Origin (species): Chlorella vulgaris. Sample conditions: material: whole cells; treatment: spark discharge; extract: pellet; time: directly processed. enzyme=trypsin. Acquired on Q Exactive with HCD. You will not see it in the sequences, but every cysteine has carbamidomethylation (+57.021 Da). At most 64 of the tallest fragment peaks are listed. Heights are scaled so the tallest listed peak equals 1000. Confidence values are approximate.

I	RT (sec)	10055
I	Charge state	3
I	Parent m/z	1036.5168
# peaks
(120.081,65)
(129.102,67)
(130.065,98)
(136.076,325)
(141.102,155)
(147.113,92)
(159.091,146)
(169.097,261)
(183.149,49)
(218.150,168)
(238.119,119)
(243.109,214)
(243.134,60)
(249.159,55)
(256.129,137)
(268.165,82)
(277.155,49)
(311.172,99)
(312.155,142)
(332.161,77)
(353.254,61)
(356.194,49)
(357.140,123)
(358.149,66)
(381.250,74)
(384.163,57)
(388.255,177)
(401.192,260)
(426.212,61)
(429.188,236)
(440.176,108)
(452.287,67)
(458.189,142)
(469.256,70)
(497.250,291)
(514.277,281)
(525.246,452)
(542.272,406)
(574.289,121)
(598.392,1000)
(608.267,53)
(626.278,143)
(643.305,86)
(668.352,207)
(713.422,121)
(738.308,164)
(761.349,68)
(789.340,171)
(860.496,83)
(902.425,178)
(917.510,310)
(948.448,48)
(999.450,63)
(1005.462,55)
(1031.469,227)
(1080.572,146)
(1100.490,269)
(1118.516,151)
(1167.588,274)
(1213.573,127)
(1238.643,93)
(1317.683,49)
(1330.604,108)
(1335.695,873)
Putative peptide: AGNWLPGSDTPAYLESLPASYGFDPLGLAK [99%]
PTMs: none
Formula: C144H211N33O44
Matched intensity: 71%
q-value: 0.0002
Neutral mass: 3106.529 Da
Peak identities: y1 147.113 | y2 218.150 | y4 388.255 | y6 598.392 | y7 713.422 | y8 860.496 | y9 917.510 | y10 1080.572 | y12 1238.643 | y13 1335.695 | y13²⁺ 668.352 | b3 243.109 | b4 429.188 | b5 542.272 | b10 999.450 | b13 1330.604 | y1-H2O 129.102 | y13-H2O 1317.683 | b5-NH3 525.246 | a4 401.192 | a5 514.277 | internal-PA-CO 141.102 | internal-PA 169.097 | internal-PAS-H2O 238.119 | internal-LE 243.134 | internal-YL-CO 249.159 | internal-PAS 256.129 | internal-LPG 268.165 | internal-YL 277.155 | internal-PAY 332.161 | internal-PGSD 357.140 | internal-GNW 358.149 | internal-PLGL 381.250 | internal-PLGLA 452.287 | internal-PGSDT 458.189 | internal-PAYLE 574.289 | imm(F) 120.081 | imm(Y) 136.076 | imm(W) 159.091